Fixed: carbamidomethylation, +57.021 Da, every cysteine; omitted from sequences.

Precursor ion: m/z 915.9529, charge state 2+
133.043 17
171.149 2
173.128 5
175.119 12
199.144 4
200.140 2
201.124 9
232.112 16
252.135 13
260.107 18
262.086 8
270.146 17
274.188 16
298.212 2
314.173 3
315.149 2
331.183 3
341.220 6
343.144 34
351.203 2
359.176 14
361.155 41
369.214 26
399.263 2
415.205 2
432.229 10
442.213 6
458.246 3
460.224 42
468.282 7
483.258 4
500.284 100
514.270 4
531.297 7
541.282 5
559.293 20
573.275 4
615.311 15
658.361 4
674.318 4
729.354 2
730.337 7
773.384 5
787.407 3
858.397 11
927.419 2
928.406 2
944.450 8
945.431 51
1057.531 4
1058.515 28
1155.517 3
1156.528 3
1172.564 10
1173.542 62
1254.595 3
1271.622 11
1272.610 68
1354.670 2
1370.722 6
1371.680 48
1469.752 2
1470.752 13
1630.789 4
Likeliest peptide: VTCVVVDISQN[+0.9840]DPEVR, 85%; alternatively VTCVVVDISQ[+0.9840]NDPEVR, 10%
Theoretical neutral mass: 1829.8829 Da; Precursor mass error: +4.5 ppm; Share of listed intensity explained: 83%; Bond coverage: 13 of 15; Order not shown by the fragments: V1-T2, P13-E14
Annotation under the best match: 133.043 is immonium C(cam); 171.149 is internal VV-28; 173.128 is a2; 175.119 is y1; 199.144 is internal VV; 201.124 is b2; 232.112 is internal CV-28; 260.107 is internal CV; 262.086 is internal TC; 274.188 is y2; 298.212 is internal VVV; 314.173 is internal VVD; 343.144 is b3-18; 359.176 is internal CVV; 361.155 is b3; 432.229 is a4; 442.213 is b4-18; 458.246 is internal CVVV; 460.224 is b4; 483.258 is y4-17; 500.284 is y4; 531.297 is a5; 541.282 is b5-18; 559.293 is b5; 615.311 is y5; 658.361 is b6; 730.337 is y6; 773.384 is b7; 858.397 is y7; 927.419 is y8-18; 928.406 is y8-17; 945.431 is y8; 1058.515 is y9; 1173.542 is y10; 1254.595 is y11-18; 1272.610 is y11; 1371.680 is y12; 1470.752 is y13; 1630.789 is y14

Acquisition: Sample organism: Homo sapiens. Conditions of this sample: strain: A375; material: cell lysate; genotype: overexpression of Flag-GPX4; extract: anti-Flag immunoprecipitation. The protease here was trypsin. The fragmentation method was HCD, and the measurements were made on LTQ Orbitrap.